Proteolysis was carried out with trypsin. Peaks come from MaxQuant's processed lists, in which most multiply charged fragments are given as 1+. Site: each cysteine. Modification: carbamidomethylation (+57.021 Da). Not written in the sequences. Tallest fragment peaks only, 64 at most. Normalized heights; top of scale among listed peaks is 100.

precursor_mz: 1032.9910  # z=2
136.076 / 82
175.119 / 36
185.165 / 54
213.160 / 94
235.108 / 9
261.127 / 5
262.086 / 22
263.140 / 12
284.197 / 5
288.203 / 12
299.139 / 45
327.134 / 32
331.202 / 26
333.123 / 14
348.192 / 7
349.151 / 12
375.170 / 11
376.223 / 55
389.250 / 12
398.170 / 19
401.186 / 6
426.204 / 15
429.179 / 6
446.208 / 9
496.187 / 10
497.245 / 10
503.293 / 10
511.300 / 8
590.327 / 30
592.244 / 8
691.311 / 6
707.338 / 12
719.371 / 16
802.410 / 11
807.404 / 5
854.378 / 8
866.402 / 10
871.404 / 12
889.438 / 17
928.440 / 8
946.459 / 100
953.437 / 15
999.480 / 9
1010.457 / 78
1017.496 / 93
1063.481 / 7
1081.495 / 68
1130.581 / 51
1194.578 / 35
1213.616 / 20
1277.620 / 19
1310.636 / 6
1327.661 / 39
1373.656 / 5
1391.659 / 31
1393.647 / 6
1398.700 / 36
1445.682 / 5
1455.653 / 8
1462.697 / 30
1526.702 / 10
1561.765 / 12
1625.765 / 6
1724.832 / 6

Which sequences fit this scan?
IVYYANM(ox)LAGSM(ox)ESNTLR
How sure: very strong, 99%

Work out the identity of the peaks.
175.12 [y(1) +R], 288.20 [y(2) +L], 389.25 [y(3) +T], 503.29 [y(4) +N], 590.33 [y(5) +S], 719.37 [y(6) +E], 866.40 [y(7) +M(ox)], 953.44 [y(8) +S], 1010.46 [y(9) +G], 1081.50 [y(10) +A], 1194.58 [y(11) +L], 1455.65 [y(13) +NM(ox)], 1526.70 [y(14) +A], 213.16 [b(2) +IV], 376.22 [b(3) +Y], 871.40 [b(7)], 802.41 [y(7)-CH4SO], 889.44 [y(8)-CH4SO], 946.46 [y(9)-CH4SO], 1017.50 [y(10)-CH4SO], 1063.48 [y(10)-H2O], 1130.58 [y(11)-CH4SO], 1277.62 [y(12)-CH4SO], 1391.66 [y(13)-CH4SO], 1462.70 [y(14)-CH4SO], 1625.77 [y(15)-CH4SO], 707.34 [b(6)-NH3], 807.40 [b(7)-CH4SO], 854.38 [b(7)-NH3], 185.17 [a(2)], 235.11 [YA internal], 261.13 [M(ox)L internal], 262.09 [NM(ox) internal], 263.14 [VY internal], 299.14 [YY-CO internal], 327.13 [YY internal], 333.12 [ANM(ox) internal], 349.15 [YAN internal], 375.17 [NM(ox)L internal], 398.17 [YYA internal], 426.20 [VYY internal], 446.21 [ANM(ox)L internal], 496.19 [YANM(ox) internal], 136.08 [imm(Y)]

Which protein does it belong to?
Ubiquitin-protein ligase E3A (LOC118263371, A0A2H1VIH1, Spodoptera frugiperda), residues 407 to 424.